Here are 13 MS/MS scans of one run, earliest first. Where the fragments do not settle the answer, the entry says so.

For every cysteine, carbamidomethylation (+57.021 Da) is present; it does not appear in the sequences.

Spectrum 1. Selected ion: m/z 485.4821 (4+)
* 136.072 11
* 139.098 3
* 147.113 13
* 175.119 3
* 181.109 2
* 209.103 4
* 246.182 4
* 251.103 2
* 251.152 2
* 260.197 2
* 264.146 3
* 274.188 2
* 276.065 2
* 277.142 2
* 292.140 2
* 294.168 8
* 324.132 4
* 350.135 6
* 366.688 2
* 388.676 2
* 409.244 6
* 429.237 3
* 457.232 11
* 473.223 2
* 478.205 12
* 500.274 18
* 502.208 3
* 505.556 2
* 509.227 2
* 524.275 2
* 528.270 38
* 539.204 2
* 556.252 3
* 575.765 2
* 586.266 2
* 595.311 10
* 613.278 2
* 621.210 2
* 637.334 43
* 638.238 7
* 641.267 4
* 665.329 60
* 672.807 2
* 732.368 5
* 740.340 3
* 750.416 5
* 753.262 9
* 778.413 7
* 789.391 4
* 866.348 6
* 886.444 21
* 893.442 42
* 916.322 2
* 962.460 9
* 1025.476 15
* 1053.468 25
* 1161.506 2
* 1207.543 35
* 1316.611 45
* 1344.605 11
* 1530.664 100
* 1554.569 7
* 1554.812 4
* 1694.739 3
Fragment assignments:
m/z 147.113: y1
m/z 181.109: AH-CO internal
m/z 209.103: AH internal
m/z 246.182: y2
m/z 251.152: HI internal
m/z 276.065: DC internal
m/z 277.142: b2-NH3
m/z 292.140: PGH internal
m/z 294.168: b2
m/z 324.132: HAD internal
m/z 350.135: ADY internal
m/z 366.688: y6^2+
m/z 409.244: y3
m/z 429.237: a3
m/z 457.232: b3
m/z 478.205: PGHAD internal
m/z 500.274: a4
m/z 509.227: HYAH internal
m/z 524.275: y4
m/z 528.270: b4
m/z 575.765: b9^2+
m/z 595.311: y5
m/z 637.334: a5
m/z 641.267: PGHADY internal
m/z 665.329: b5
m/z 672.807: b11^2+
m/z 732.368: y6
m/z 750.416: a6
m/z 778.413: b6
m/z 789.391: y7
m/z 886.444: y8
m/z 893.442: b7
m/z 1025.476: a8
m/z 1053.468: b8
m/z 1161.506: y10
m/z 1207.543: b10
m/z 1316.611: a11
m/z 1344.605: b11
m/z 1530.664: b13
Leading candidate: RHYAHIDCPGHADYVK (prob. 99%)

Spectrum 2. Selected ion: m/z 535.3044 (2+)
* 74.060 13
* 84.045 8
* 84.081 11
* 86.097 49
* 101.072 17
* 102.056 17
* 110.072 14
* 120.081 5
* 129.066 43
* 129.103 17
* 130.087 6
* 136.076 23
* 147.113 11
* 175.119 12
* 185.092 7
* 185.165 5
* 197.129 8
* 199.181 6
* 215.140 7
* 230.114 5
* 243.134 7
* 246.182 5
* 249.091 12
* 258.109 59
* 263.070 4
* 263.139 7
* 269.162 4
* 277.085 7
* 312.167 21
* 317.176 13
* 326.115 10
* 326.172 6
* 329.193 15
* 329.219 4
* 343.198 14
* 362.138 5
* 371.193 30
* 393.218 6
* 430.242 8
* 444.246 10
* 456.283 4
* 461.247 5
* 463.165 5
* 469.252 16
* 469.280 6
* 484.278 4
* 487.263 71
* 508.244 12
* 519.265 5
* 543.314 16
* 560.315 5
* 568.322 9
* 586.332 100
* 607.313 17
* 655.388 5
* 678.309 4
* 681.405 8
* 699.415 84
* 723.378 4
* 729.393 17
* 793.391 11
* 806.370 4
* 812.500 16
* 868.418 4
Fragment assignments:
m/z 74.060: imm(T)
m/z 84.045: imm(E-H2O)
m/z 86.097: imm(L/I)
m/z 101.072: a2
m/z 102.056: imm(E)
m/z 129.066: b2
m/z 175.119: y1
m/z 215.140: EI-CO internal
m/z 230.114: a3
m/z 243.134: EI internal
m/z 258.109: b3
m/z 312.167: y3-NH3
m/z 329.193: y3
m/z 343.198: a4
m/z 371.193: b4
m/z 430.242: y4
m/z 456.283: a5
m/z 469.252: y5-H2O
m/z 484.278: b5
m/z 487.263: y5
m/z 568.322: y6-H2O
m/z 586.332: y6
m/z 681.405: y7-H2O
m/z 699.415: y7
m/z 812.500: y8
Leading candidate: GAEIIVGTPGR (prob. 99%)
Another precursor seems to contribute: M(ox)EWVDM(ox)VK, 2+, precursor 535.24. Ions: y1 147.113, y2 246.182, b2 277.085, y3 393.218, b3 463.165, y4 508.244, y5 607.313, y6 793.391

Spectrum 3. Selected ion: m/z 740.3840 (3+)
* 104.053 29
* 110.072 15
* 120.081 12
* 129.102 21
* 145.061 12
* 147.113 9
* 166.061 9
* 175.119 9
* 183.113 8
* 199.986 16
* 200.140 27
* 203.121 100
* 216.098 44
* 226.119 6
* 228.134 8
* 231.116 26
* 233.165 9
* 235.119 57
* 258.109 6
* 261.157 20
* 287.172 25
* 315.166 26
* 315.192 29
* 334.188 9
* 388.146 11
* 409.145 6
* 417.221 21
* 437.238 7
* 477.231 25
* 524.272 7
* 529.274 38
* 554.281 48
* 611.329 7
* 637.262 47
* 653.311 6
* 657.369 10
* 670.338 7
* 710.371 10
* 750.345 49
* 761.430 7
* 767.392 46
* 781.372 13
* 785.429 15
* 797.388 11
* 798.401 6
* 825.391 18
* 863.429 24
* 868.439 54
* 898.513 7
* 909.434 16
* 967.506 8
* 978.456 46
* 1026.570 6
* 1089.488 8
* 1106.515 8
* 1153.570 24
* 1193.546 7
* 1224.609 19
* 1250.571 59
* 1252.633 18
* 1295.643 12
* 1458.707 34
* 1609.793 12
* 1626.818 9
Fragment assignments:
m/z 110.072: imm(H)
m/z 145.061: b2
m/z 175.119: y1
m/z 216.098: b3
m/z 228.134: GAV internal
m/z 258.109: AGE internal
m/z 287.172: a4
m/z 315.166: b4
m/z 334.188: PHV internal
m/z 417.221: y4
m/z 554.281: y5
m/z 710.371: y7
m/z 761.430: b8
m/z 767.392: y8
m/z 868.439: y9
m/z 967.506: y10
m/z 1153.570: y12
m/z 1224.609: y13
m/z 1252.633: b13
m/z 1295.643: y14
m/z 1458.707: y15
Leading candidate: SGAVIPHVYAAGEVTGGVHGANR (prob. 99%)

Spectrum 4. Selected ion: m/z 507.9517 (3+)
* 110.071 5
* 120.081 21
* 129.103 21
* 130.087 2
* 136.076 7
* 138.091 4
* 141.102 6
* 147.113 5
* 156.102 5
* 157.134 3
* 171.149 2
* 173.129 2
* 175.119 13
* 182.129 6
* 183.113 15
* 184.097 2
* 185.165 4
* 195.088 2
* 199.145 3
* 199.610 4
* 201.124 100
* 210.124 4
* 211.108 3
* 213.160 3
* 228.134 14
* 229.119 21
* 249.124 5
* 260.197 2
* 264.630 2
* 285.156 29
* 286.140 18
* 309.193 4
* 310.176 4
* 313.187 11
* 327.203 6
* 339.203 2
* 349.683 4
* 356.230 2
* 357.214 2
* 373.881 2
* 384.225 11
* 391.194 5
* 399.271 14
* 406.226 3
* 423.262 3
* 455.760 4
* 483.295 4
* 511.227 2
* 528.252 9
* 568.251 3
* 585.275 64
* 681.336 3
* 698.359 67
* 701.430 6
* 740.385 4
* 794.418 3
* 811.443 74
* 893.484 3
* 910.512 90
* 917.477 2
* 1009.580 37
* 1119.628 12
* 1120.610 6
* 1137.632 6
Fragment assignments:
m/z 110.071: imm(H)
m/z 171.149: VV-CO internal
m/z 175.119: y1
m/z 185.165: VI-CO internal
m/z 195.088: GH internal
m/z 199.145: VV internal
m/z 201.124: a2
m/z 211.108: b2-H2O
m/z 213.160: VI internal
m/z 228.134: VQ internal
m/z 229.119: b2
m/z 264.630: y4^2+
m/z 285.156: GVQ internal
m/z 286.140: b3
m/z 327.203: VQV internal
m/z 349.683: y6^2+
m/z 384.225: GVQV internal
m/z 391.194: y3
m/z 406.226: y7^2+
m/z 455.760: y8^2+
m/z 511.227: y4-NH3
m/z 528.252: y4
m/z 568.251: y5-NH3
m/z 585.275: y5
m/z 681.336: y6-NH3
m/z 698.359: y6
m/z 794.418: y7-NH3
m/z 811.443: y7
m/z 893.484: y8-NH3
m/z 910.512: y8
m/z 1009.580: y9
m/z 1119.628: y10-H2O
m/z 1120.610: y10-NH3
m/z 1137.632: y10
Leading candidate: DLGVQVVILGHSER (prob. 99%)

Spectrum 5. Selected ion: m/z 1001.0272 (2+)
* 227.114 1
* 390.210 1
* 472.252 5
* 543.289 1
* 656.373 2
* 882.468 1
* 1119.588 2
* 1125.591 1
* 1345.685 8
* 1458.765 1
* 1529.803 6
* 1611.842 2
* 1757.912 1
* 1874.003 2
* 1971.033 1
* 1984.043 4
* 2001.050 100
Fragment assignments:
m/z 227.114: b2-NH3
m/z 390.210: y3
m/z 472.252: b4
m/z 543.289: b5
m/z 656.373: b6
m/z 882.468: b8
m/z 1119.588: y10
m/z 1125.591: b11
m/z 1345.685: y12
m/z 1458.765: y13
m/z 1529.803: y14
m/z 1611.842: b15
m/z 1757.912: y16
m/z 2001.050: prec
Leading candidate: SRIDALPESGVLMLENTR (prob. 90%)

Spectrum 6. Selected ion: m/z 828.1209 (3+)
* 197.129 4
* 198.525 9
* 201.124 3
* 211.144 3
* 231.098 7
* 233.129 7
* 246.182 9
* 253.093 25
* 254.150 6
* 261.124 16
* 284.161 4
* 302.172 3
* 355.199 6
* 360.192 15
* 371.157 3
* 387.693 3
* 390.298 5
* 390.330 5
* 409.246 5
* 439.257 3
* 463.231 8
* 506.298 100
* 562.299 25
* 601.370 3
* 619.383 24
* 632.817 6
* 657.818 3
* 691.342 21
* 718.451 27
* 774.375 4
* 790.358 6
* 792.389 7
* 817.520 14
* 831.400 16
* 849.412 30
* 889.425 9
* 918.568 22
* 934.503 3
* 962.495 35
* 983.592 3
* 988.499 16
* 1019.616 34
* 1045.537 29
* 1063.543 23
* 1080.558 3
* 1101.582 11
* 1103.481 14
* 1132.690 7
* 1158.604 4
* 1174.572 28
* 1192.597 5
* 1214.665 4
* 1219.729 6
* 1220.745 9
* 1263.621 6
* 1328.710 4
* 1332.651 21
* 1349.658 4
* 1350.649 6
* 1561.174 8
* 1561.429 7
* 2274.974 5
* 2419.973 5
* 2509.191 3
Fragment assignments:
m/z 201.124: SL internal
m/z 211.144: PL internal
m/z 231.098: ET internal
m/z 233.129: PY-CO internal
m/z 246.182: y2
m/z 253.093: b2
m/z 261.124: PY internal
m/z 284.161: SLT-H2O internal
m/z 302.172: SLT internal
m/z 360.192: PYV internal
m/z 387.693: b7-H2O^2+
m/z 409.246: y3
m/z 439.257: PLVE internal
m/z 463.231: b4
m/z 506.298: y4
m/z 562.299: b5
m/z 601.370: y11-H2O^2+
m/z 619.383: y5
m/z 691.342: b6
m/z 718.451: y6
m/z 774.375: b7-H2O
m/z 792.389: b7
m/z 817.520: y7
m/z 831.400: b8-H2O
m/z 849.412: b8
m/z 918.568: y8
m/z 934.503: a9
m/z 962.495: b9
m/z 1019.616: y9
m/z 1045.537: b10-H2O
m/z 1063.543: b10
m/z 1132.690: y10
m/z 1174.572: b11-H2O
m/z 1192.597: b11
m/z 1219.729: y11
m/z 1263.621: b12
m/z 1332.651: b13-H2O
m/z 1350.649: b13
Leading candidate: HDPLVETGLTEASLTTVVLPYVK (prob. 99%)

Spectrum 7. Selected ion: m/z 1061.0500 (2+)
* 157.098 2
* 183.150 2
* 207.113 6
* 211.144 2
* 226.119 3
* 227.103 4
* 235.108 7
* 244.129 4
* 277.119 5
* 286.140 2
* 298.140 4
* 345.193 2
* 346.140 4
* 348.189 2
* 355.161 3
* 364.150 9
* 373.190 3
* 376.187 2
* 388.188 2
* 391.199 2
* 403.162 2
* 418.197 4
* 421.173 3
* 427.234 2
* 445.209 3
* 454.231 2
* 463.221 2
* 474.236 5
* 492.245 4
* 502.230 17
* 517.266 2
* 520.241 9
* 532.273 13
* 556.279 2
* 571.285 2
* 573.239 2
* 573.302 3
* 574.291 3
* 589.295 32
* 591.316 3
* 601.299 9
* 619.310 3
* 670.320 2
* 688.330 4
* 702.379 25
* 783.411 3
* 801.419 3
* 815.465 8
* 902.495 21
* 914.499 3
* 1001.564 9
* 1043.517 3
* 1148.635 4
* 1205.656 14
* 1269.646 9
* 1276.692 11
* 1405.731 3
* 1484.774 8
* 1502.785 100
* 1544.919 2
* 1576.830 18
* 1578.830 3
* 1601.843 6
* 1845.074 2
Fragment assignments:
m/z 157.098: b2
m/z 207.113: SF-CO internal
m/z 226.119: b3-H2O
m/z 227.103: PE internal
m/z 235.108: SF internal
m/z 244.129: b3
m/z 277.119: FE internal
m/z 298.140: PEA internal
m/z 346.140: SFE-H2O internal
m/z 348.189: y4
m/z 355.161: PEAG internal
m/z 364.150: SFE internal
m/z 373.190: b4-H2O
m/z 376.187: FEV internal
m/z 391.199: b4
m/z 418.197: y5-NH3
m/z 463.221: VSFE internal
m/z 492.245: a5
m/z 502.230: b5-H2O
m/z 520.241: b5
m/z 532.273: y6
m/z 571.285: y7-H2O
m/z 589.295: y7
m/z 591.316: a6
m/z 601.299: b6-H2O
m/z 619.310: b6
m/z 702.379: y8
m/z 815.465: y9
m/z 902.495: y10
m/z 1001.564: y11
m/z 1148.635: y12
m/z 1205.656: y13
m/z 1276.692: y14
m/z 1405.731: y15
m/z 1484.774: y16-H2O
m/z 1502.785: y16
m/z 1601.843: y17
Leading candidate: GVSFEVPEAGFVSILGPSGSGK (prob. 99%)

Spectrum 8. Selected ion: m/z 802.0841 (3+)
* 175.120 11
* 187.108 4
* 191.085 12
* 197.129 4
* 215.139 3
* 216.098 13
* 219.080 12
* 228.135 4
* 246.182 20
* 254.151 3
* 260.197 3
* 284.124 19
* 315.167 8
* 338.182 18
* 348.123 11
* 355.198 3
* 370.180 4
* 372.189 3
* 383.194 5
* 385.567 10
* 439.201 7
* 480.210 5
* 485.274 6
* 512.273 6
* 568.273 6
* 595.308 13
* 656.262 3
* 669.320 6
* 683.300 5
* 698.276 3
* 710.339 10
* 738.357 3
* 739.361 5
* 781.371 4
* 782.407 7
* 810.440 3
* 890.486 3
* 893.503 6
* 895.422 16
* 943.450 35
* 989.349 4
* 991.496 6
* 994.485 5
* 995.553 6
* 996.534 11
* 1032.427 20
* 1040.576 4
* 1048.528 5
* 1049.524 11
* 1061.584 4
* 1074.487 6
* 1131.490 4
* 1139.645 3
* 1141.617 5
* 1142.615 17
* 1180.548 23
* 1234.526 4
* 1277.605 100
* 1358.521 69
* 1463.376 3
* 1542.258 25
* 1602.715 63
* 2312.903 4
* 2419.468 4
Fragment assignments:
m/z 187.108: b2
m/z 246.182: y2
m/z 284.124: PGE internal
m/z 315.167: b3
m/z 372.189: b4
m/z 383.194: PGEV internal
m/z 485.274: b5
m/z 568.273: PGEVNA internal
m/z 595.308: y5
m/z 669.320: b7-H2O
m/z 710.339: y6
m/z 781.371: y7
m/z 782.407: b8-H2O
m/z 895.422: y8
m/z 994.485: y9
m/z 996.534: b10-H2O
m/z 1180.548: y11
m/z 1277.605: y12
Leading candidate: SVQGISDLITIPGEVNADFSDVK (prob. 99%)

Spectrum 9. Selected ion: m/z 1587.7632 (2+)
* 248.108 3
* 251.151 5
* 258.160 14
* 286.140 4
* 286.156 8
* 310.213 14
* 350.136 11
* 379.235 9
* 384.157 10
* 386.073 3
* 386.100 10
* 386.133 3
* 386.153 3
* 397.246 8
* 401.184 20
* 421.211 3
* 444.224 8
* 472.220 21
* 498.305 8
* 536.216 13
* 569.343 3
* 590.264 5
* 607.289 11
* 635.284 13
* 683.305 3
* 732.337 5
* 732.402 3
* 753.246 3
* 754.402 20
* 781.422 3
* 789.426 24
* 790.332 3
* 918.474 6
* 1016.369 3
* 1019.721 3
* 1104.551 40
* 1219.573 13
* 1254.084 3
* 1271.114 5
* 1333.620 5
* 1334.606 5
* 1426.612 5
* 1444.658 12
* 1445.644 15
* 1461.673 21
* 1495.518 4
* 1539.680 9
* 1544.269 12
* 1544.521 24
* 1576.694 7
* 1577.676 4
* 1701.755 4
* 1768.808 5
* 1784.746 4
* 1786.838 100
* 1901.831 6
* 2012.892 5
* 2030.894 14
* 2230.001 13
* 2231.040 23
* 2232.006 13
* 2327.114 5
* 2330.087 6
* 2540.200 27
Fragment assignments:
m/z 251.151: HI internal
m/z 258.160: a2
m/z 286.140: VDA internal
m/z 286.156: b2
m/z 310.213: PIV internal
m/z 350.136: DAY internal
m/z 397.246: PIVS internal
m/z 401.184: b3
m/z 444.224: a4
m/z 472.220: b4
m/z 498.305: y4
m/z 536.216: WEGY internal
m/z 569.343: y5
m/z 607.289: a5
m/z 635.284: b5
m/z 683.305: PLDQND internal
m/z 732.337: b6
m/z 732.402: y6
m/z 789.426: y7
m/z 918.474: y8
m/z 1104.551: y9
m/z 1219.573: y10
m/z 1333.620: y11
m/z 1444.658: y12-NH3
m/z 1461.673: y12
m/z 1576.694: y13
m/z 1768.808: y15-H2O
m/z 1786.838: y15
m/z 2012.892: y17-H2O
m/z 2030.894: y17
m/z 2231.040: y19
m/z 2330.087: y20
m/z 2540.200: y22
Leading candidate: WVDAYPIVSIEDPLDQNDWEGYAHITK (prob. 99%)

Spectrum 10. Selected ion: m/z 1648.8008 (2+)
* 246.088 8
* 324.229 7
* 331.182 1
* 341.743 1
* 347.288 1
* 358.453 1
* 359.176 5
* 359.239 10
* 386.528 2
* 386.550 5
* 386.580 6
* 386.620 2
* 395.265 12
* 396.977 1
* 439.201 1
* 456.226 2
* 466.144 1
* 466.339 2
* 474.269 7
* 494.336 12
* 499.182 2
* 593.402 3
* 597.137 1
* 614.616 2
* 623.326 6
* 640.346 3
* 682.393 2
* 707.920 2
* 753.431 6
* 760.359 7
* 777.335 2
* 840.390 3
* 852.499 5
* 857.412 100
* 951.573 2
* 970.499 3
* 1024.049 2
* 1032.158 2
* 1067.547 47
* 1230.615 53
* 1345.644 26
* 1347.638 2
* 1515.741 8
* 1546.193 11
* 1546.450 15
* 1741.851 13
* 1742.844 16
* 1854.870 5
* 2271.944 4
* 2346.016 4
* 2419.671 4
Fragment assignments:
m/z 246.088: b2
m/z 324.229: IPI internal
m/z 331.182: a3
m/z 359.176: b3
m/z 359.239: y3
m/z 395.265: PIIA internal
m/z 439.201: b4-NH3
m/z 456.226: b4
m/z 474.269: y4
m/z 494.336: PIIAV internal
m/z 499.182: PGNDD internal
m/z 593.402: PIIAVV internal
m/z 682.393: b6
m/z 753.431: b7
m/z 760.359: y7
m/z 840.390: y8-NH3
m/z 852.499: b8
m/z 857.412: y8
m/z 951.573: b9
m/z 970.499: y9
m/z 1067.547: y10
m/z 1230.615: y11
m/z 1345.644: y12
m/z 1515.741: y14
m/z 1741.851: y16
m/z 1742.844: y16 isotope
m/z 2346.016: y21
Leading candidate: MNIPIIAVVDTNCNPEGIDYPIPGNDDAIR (prob. 99%)

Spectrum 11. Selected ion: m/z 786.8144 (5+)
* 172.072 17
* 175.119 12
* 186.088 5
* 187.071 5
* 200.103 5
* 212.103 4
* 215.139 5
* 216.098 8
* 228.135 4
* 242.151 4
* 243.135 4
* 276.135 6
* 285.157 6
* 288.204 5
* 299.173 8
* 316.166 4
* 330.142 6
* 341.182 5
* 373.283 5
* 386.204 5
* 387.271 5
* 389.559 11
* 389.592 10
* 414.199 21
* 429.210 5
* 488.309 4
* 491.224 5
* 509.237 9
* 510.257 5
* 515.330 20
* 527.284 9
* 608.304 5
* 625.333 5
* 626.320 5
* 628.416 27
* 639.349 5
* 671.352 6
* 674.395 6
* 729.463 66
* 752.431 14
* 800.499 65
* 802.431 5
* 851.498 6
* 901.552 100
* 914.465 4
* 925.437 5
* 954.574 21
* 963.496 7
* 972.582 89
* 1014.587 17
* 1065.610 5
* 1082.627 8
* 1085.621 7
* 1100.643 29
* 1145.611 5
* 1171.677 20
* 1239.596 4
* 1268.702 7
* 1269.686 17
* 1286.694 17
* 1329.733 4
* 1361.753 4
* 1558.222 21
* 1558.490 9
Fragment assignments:
m/z 187.071: b2
m/z 639.349: b6
m/z 752.431: b7
m/z 851.498: b8
m/z 914.465: y18^2+
m/z 963.496: y9
Leading candidate: DALKPNIVQTLENTPAFIHGGPFANIAHGCNSILATK (prob. 60%); something unlisted (prob. 40%)
Another precursor seems to contribute: GNLTGTVSQNVDAQATATLQVLR, 3+, precursor 786.42. Ions: b2 172.072, y1 175.119, b3 285.157, y2 288.204, b4 386.204, y3 387.271, y4 515.330, y5 628.416, y6 729.463, y7 800.499, y8 901.552, y9 972.582, y10 1100.643, y11 1171.677

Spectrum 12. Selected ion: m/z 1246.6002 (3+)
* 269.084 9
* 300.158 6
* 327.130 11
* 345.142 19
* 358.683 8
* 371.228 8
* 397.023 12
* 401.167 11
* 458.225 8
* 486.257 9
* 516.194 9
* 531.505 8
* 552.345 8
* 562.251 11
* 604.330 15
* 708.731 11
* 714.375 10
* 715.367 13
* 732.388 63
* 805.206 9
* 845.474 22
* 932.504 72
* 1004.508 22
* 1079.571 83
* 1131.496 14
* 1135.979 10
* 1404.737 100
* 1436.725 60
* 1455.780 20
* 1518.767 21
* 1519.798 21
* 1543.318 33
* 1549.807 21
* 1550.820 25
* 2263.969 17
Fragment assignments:
m/z 300.158: b3
m/z 327.130: NPD internal
m/z 345.142: QDT internal
m/z 371.228: y3-NH3
m/z 401.167: ADDV internal
m/z 458.225: LQDT internal
m/z 604.330: y5
m/z 714.375: y6-H2O
m/z 715.367: y6-NH3
m/z 732.388: y6
m/z 845.474: y7
m/z 932.504: y8
m/z 1079.571: y9
m/z 1404.737: y12
m/z 1518.767: y13
Leading candidate: IADDVDFEGSVQMLQDTINQNPDIFSIQSEQLK (prob. 90%)

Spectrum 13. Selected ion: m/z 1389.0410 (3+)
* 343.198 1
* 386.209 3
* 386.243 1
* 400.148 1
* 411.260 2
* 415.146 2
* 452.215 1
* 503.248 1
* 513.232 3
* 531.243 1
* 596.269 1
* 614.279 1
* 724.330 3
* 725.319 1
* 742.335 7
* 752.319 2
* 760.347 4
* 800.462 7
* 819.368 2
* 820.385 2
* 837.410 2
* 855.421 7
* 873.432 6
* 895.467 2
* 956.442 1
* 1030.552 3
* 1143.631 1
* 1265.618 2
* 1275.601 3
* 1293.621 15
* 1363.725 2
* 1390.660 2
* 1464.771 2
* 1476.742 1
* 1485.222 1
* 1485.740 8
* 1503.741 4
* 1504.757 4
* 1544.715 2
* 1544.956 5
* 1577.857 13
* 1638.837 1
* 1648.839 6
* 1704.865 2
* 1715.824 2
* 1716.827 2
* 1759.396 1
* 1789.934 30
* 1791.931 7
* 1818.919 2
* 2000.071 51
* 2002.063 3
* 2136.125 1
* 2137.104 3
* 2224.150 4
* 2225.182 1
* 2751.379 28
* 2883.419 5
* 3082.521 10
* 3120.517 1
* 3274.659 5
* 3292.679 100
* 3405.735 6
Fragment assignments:
m/z 343.198: ITQ internal
m/z 386.209: y3-NH3
m/z 400.148: b5-H2O
m/z 411.260: PILS internal
m/z 415.146: PSDD internal
m/z 503.248: a6
m/z 513.232: b6-H2O
m/z 531.243: b6
m/z 614.279: b7-H2O
m/z 742.335: b8-H2O
m/z 760.347: b8
m/z 800.462: y7
m/z 855.421: b9-H2O
m/z 873.432: b9
m/z 895.467: y16^2+
m/z 1030.552: y9
m/z 1143.631: y10
m/z 1363.725: y12
m/z 1464.771: y13
m/z 1485.222: y27^2+
m/z 1577.857: y14
m/z 1789.934: y16
m/z 2000.071: y18
m/z 2137.104: y19
m/z 2224.150: y20
m/z 2751.379: y25
m/z 3082.521: y28
m/z 3274.659: y30-H2O
m/z 3292.679: y30
m/z 3405.735: y31
Leading candidate: GSEGSITQIPILSMPSDDISHPIPDLTGYITEGQIVLDR (prob. 90%)

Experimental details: Experimental condition: organism: Treponema phagedenis; material: cell pellet. The sample was digested using trypsin. The peptides were measured on Q Exactive.